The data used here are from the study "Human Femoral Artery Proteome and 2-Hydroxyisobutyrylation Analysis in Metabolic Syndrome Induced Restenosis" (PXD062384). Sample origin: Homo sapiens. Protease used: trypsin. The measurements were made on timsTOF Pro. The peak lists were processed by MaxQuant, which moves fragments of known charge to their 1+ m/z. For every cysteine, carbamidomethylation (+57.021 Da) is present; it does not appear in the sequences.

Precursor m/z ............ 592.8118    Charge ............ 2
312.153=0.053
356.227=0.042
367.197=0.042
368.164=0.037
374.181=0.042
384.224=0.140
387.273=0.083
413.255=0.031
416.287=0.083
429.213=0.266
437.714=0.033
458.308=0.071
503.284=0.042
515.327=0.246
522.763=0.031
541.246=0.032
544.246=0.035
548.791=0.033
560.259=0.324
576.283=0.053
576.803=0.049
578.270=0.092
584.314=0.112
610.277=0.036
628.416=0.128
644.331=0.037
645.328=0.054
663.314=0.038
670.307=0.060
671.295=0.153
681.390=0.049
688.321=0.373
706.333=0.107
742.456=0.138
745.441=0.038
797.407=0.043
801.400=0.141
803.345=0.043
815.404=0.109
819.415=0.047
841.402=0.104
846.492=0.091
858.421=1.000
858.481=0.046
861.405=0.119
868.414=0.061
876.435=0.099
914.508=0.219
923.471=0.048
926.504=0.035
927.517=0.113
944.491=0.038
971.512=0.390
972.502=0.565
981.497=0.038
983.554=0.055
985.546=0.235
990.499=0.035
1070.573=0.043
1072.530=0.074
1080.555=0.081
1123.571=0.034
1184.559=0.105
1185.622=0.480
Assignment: none found
Measured neutral mass: 1183.609 Da